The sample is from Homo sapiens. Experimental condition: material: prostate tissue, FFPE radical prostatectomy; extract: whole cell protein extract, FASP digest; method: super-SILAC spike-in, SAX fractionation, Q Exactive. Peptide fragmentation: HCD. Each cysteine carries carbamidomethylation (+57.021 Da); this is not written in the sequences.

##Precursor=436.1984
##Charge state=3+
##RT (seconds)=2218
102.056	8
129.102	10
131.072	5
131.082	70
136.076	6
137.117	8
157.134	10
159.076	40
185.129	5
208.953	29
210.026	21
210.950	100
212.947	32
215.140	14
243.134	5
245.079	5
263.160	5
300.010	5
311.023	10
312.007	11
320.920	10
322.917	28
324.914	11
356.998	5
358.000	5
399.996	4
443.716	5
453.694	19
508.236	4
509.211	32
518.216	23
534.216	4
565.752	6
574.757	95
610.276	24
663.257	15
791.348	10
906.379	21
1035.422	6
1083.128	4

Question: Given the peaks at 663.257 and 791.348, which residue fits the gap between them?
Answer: The separation is 128.091, consistent with lysine (K) at residue mass 128.095.

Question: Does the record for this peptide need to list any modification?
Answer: None to report.

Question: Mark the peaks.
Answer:
- immonium E, 102.056
- a2, 131.082
- internal AL-CO, 157.134
- b2, 159.076
- internal AL, 185.129
- internal LE-CO, 215.140
- internal LE, 243.134
- y2-H2O, 245.079
- y7^2, 453.694
- y8-H2O^2, 509.211
- y8^2, 518.216
- y4, 534.216
- y9-H2O^2, 565.752
- y9^2, 574.757
- y10^2, 610.276
- y5, 663.257
- y6, 791.348
- y7, 906.379
- y8, 1035.422

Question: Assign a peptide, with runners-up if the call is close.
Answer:
* SALEDKERDED [confident]